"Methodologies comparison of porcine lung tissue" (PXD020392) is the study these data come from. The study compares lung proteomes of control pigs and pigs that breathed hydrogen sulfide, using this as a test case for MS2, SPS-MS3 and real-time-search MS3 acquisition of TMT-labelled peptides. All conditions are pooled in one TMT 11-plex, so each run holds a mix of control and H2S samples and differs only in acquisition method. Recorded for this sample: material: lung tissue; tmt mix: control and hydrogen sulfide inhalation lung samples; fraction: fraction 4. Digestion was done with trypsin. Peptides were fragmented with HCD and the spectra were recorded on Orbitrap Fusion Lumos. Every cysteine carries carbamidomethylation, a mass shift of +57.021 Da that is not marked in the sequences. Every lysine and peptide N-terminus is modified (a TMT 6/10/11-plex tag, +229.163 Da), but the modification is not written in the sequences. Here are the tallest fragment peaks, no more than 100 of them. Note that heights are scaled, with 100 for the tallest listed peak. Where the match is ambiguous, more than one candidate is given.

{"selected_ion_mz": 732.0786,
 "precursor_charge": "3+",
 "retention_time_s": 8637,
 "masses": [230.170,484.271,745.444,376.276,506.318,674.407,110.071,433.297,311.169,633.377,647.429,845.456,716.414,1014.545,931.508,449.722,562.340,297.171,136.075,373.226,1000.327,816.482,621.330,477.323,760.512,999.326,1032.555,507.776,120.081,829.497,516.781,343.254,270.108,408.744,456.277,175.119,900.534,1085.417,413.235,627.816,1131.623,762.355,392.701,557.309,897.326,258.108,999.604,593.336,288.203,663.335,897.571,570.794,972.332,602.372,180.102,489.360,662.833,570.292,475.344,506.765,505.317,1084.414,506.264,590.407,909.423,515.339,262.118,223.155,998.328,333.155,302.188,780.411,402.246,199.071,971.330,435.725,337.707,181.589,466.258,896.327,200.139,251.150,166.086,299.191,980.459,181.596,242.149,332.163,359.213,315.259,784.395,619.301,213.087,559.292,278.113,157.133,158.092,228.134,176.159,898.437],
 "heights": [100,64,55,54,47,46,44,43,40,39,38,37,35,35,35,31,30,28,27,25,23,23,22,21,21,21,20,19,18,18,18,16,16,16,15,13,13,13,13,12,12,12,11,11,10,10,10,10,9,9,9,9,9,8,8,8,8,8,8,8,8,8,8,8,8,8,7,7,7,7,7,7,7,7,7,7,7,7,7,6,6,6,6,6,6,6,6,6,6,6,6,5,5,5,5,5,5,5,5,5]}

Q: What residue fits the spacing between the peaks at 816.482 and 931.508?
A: The observed gap, 115.026, agrees with the residue mass of aspartate (D), 115.027.

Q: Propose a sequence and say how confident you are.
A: LYPAAADTVVAIM[Oxidation]AEGK
Confidence: 99%

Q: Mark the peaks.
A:
* 136.075 = immonium Y
* 230.170 = intact tag
* 258.108 = internal AAD
* 311.169 = internal PAAA
* 315.259 = a1+
* 332.163 = internal YPA
* 343.254 = b1+
* 376.276 = y1+
* 433.297 = y2+
* 506.318 = b2+
* 562.340 = y3+
* 633.377 = y4+
* 674.407 = b4+
* 716.414 = y5-CH4SO+
* 745.444 = b5+
* 780.411 = y5+
* 816.482 = b6+
* 829.497 = y6-CH4SO+
* 900.534 = y7-CH4SO+
* 931.508 = b7+
* 999.604 = y8-CH4SO+
* 1014.545 = b8-H2O+
* 1032.555 = b8+
* 1131.623 = b9+
Probable second peptide in the scan: TLASAGDLQEAFGGMDQVR (3+, m/z 732.37): y1+ 175.119, y3+ 402.246, b3+ 515.339, b4+ 602.372, y7+ 762.355, b7+ 845.456, y8+ 909.423, y9+ 980.459